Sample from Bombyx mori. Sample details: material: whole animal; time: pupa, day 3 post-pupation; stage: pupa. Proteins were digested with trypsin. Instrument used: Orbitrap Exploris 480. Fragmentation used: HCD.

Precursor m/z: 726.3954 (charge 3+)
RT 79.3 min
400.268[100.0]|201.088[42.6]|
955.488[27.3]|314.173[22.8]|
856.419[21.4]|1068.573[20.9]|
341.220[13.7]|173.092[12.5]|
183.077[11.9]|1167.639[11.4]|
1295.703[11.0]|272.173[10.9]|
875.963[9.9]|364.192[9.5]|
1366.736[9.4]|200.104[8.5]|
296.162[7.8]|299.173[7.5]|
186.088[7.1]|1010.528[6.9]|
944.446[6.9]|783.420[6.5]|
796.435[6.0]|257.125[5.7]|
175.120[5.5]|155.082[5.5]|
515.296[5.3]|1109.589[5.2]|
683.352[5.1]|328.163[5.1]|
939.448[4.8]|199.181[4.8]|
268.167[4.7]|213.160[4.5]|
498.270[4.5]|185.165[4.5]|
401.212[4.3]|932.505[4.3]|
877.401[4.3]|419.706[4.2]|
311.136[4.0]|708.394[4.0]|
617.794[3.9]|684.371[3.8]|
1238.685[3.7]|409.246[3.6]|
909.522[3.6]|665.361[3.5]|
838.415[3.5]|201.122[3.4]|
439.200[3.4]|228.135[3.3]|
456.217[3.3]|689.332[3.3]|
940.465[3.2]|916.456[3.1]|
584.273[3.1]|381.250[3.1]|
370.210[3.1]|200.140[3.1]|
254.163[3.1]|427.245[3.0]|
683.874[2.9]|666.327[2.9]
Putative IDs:
1. EALLGQAQAGAVIVEPDDPRK	90%
Mods: none
Formula: C94H157N27O32
Calculated mass: 2176.1488 Da
Cleavages seen: 14 of 20
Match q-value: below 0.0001
Precursor neutral mass: 2176.164 Da
Order not fixed by the main ion series: E1-A2, G5-Q6, A7-Q8, P16-D17, P19-K21
Fragment annotation: 173.092 a2 | 183.077 b2-H2O | 185.165 internal VI-CO | 186.088 internal GQ | 200.104 internal QA | 201.088 b2 | 213.160 internal VI | 228.135 internal GAV | 254.163 internal PR | 257.125 internal GQA | 296.162 b3-H2O | 299.173 internal LGQ | 314.173 b3 | 328.163 internal QAQ | 341.220 internal GAVI | 364.192 y6(2+) | 370.210 internal LGQA | 400.268 y3 | 409.246 b4-H2O | 419.706 y7-H2O(2+) | 498.270 y4-NH3 | 515.296 y4 | 665.361 b7-H2O | 683.874 y13(2+) | 684.371 y13(2+)+i | 783.420 y15(2+) | 838.415 y7-H2O | 856.419 y7 | 875.963 y17(2+) | 932.505 y18(2+) | 955.488 y8 | 1010.528 b11 | 1068.573 y9 | 1109.589 b12 | 1167.639 y10 | 1238.685 y11 | 1295.703 y12 | 1366.736 y13